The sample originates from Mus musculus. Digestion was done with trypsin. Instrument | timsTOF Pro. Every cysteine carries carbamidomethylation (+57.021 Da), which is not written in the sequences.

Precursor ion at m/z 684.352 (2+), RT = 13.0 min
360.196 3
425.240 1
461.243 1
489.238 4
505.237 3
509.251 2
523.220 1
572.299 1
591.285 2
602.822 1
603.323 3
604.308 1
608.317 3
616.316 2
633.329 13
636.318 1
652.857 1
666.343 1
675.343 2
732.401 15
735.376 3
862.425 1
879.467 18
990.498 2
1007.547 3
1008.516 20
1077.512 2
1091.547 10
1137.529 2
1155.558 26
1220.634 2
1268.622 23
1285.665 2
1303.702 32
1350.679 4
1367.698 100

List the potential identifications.
VLM(ox)EFVENSRK (99%)

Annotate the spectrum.
ion	m/z
b3	360.196
b4-CH4SO	425.240
a4	461.243
b4	489.238
M(ox)EFV internal	523.220
y5-NH3	616.316
y5	633.329
b5	636.318
precursor-H2O(2+)	675.343
y6	732.401
b6	735.376
y7-NH3	862.425
y7	879.467
y8-H2O	990.498
y8	1008.516
y9-CH4SO	1091.547
y9-H2O	1137.529
y9	1155.558
y10	1268.622
precursor	1367.698

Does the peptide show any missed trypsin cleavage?
1 (after R10).

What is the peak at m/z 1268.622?
The ion observed at m/z 1268.622 is y10. It represents the last 10 residues (LMEFVENSRK), charge 1+.

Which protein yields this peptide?
Choline transporter-like protein 1 (Slc44a1, Q6X893), residues 620 to 630.